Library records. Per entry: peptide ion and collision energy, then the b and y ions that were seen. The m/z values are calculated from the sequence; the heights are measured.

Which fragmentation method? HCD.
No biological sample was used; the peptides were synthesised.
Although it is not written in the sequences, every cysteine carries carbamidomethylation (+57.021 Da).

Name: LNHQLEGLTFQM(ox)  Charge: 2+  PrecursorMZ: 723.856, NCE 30
166.05  100 (y1+)
228.13  7 (b2+)
294.11  99 (y2+)
365.19  24 (b3+)
441.18  42 (y3+)
493.25  48 (b4+)
503.77  9 (b9++)
542.23  21 (y4+)
606.34  46 (b5+)
735.38  61 (b6+)
792.40  45 (b7+)
905.48  81 (b8+)
1006.53  44 (b9+)
1153.60  26 (b10+)
1281.66  16 (b11+)

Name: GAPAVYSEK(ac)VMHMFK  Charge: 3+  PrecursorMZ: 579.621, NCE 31
129.07  19 (b2+)
147.11  32 (y1+)
226.12  10 (b3+)
294.18  27 (y2+)
297.16  4 (b4+)
347.16  4 (y5++)
396.70  4 (y6++)
425.22  27 (y3+)
481.75  15 (y7++)
546.27  5 (y8++)
562.28  44 (y4+)
589.79  51 (y9++)
671.32  100 (y10++)
693.32  68 (y5+)
720.85  81 (y11++)
756.37  74 (y12++)
792.39  45 (y6+)
804.90  32 (y13++)
962.50  33 (y7+)
1091.54  22 (y8+)
1178.57  60 (y9+)
1341.63  32 (y10+)
1440.70  3 (y11+)

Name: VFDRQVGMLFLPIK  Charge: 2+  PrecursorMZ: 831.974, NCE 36
147.11  60 (y1+)
260.20  26 (y2+)
357.25  100 (y3+)
467.23  11 (b8++)
470.33  14 (y4+)
518.27  10 (b4+)
523.78  5 (b9++)
646.33  5 (b5+)
802.42  20 (b7+)
933.46  51 (b8+)
1046.55  69 (b9+)
1193.61  91 (b10+)
1306.70  48 (b11+)

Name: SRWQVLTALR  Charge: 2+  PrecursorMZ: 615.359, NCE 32
175.12  100 (y1+)
244.14  23 (b2+)
288.20  3 (y2+)
359.24  8 (y3+)
430.22  6 (b3+)
436.24  6 (b7++)
460.29  17 (y4+)
471.76  4 (b8++)
493.79  4 (y8++)
558.28  6 (b4+)
571.84  6 (y9++)
573.37  26 (y5+)
657.35  11 (b5+)
672.44  28 (y6+)
770.43  15 (b6+)
800.50  29 (y7+)
871.48  15 (b7+)
942.52  27 (b8+)
986.58  49 (y8+)
1055.60  33 (b9+)

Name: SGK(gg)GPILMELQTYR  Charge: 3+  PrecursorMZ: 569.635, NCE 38
145.06  3 (b2+)
175.12  44 (y1+)
271.14  15 (b5++)
327.68  3 (b6++)
338.18  20 (y2+)
384.22  7 (b7++)
387.20  31 (b3+)
439.23  54 (y3+)
444.22  21 (b4+)
541.27  7 (b5+)
567.29  84 (y4+)
654.36  58 (b6+)
680.37  100 (y5+)
767.44  43 (b7+)
809.42  96 (y6+)
810.43  65 (y13++)
898.48  10 (b8+)
940.46  60 (y7+)
1027.52  6 (b9+)
1053.54  12 (y8+)

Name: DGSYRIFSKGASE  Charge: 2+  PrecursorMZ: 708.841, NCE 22
148.06  2 (y1+)
235.09  8 (y2+)
306.13  1 (y3+)
363.15  8 (y4+)
491.25  6 (y5+)
497.77  1 (y9++)
527.77  4 (b9++)
556.28  7 (b10++)
578.28  10 (y6+)
591.80  35 (b11++)
622.82  2 (y11++)
635.31  21 (b12++)
651.33  100 (y12++)
692.34  6 (b6+)
725.35  4 (y7+)
838.43  2 (y8+)
839.40  12 (b7+)
926.44  7 (b8+)
1054.53  11 (b9+)

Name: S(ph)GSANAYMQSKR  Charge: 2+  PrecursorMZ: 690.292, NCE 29
175.12  23 (y1+)
225.03  4 (b2+)
303.21  7 (y2+)
312.06  24 (b3+)
383.10  2 (b4+)
390.25  25 (y3+)
406.71  2 (y6++)
442.23  5 (y7++)
497.14  4 (b5+)
499.25  26 (y8++)
518.30  31 (y4+)
534.77  52 (y9++)
568.18  11 (b6+)
578.28  21 (y10++)
606.79  31 (y11++)
649.35  71 (y5+)
731.24  3 (b7+)
812.41  100 (y6+)
883.45  77 (y7+)
997.49  78 (y8+)
1068.53  34 (y9+)

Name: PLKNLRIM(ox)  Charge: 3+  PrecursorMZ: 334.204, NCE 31
166.05  68 (y1+)
170.12  3 (b3++)
211.14  27 (b2+)
227.14  4 (b4++)
279.14  30 (y2+)
283.69  2 (b5++)
339.24  7 (b3+)
361.74  74 (b6++)
395.73  44 (y6++)
418.28  4 (b7++)
435.24  55 (y3+)
452.28  20 (y7++)
453.28  14 (b4+)
548.32  53 (y4+)
566.37  3 (b5+)
662.37  100 (y5+)
722.47  3 (b6+)
790.46  11 (y6+)

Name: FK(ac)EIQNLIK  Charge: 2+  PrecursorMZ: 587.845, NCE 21
260.20  10 (y2+)
318.18  70 (b2+)
373.28  3 (y3+)
447.22  24 (b3+)
458.25  4 (b7++)
487.32  7 (y4+)
514.31  22 (y8++)
560.31  9 (b4+)
615.38  17 (y5+)
688.37  3 (b5+)
728.47  25 (y6+)
802.41  3 (b6+)
857.51  100 (y7+)
915.49  10 (b7+)
1027.61  3 (y8+)
1028.58  11 (b8+)

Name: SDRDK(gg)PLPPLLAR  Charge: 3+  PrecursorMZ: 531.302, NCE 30
175.12  4 (y1+)
285.19  8 (y5++)
333.72  59 (y6++)
358.67  6 (b5++)
359.17  3 (b3+)
359.24  3 (y3+)
407.20  13 (b6++)
463.74  34 (b7++)
472.32  4 (y4+)
474.19  8 (b4+)
512.26  10 (b8++)
560.79  1 (b9++)
569.38  53 (y5+)
666.43  100 (y6+)
716.33  22 (b5+)
813.38  3 (b6+)
876.57  4 (y8+)
926.47  23 (b7+)